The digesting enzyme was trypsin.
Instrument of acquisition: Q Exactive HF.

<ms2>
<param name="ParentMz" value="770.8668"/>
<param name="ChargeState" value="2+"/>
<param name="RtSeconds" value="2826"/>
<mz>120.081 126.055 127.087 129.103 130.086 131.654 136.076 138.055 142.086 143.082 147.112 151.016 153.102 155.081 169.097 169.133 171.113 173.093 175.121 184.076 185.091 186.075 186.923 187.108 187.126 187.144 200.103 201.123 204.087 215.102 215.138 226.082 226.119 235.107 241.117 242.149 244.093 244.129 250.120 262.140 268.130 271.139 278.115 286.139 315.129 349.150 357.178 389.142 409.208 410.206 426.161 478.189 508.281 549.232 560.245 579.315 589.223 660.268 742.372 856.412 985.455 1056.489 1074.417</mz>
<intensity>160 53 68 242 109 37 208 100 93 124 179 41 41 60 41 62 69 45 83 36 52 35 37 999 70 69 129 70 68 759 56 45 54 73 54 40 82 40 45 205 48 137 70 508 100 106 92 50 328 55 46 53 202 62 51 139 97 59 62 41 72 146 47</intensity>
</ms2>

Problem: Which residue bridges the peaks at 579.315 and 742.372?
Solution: The observed gap, 163.057, agrees with the residue mass of tyrosine (Y), 163.063.

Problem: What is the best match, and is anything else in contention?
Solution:
- DVAAQAENYAVFDK [0.99]

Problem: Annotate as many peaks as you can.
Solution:
120.081  F immonium
129.103  y1-H2O
130.086  y1-NH3
136.076  Y immonium
143.082  int. AA
147.112  y1
171.113  int. VA
187.108  a2
200.103  int. AQ
215.102  b2
226.082  int. EN-H2O
235.107  int. YA
242.149  int. VAA
244.093  int. EN
244.129  y2-H2O
250.120  int. NY-CO
262.140  y2
268.130  b3-H2O
271.139  int. AAQ
278.115  int. NY
286.139  b3
315.129  int. AEN
349.150  int. NYA
357.178  b4
409.208  y3
478.189  int. AENY
508.281  y4
579.315  y5
742.372  y6
856.412  y7
985.455  y8
1056.489  y9

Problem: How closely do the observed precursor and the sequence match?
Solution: From the calculated m/z, 770.8675, an error of -1.0 ppm follows.

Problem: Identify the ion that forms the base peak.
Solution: The signal at m/z 187.108 corresponds to a2, namely the first 2 residues (DV), charge 1+, minus CO.

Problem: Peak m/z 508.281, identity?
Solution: m/z 508.281 represents y4, namely the last 4 residues (VFDK), charge 1+.

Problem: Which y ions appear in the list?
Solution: y1, y2, y3, y4, y5, y6, y7, y8 and y9.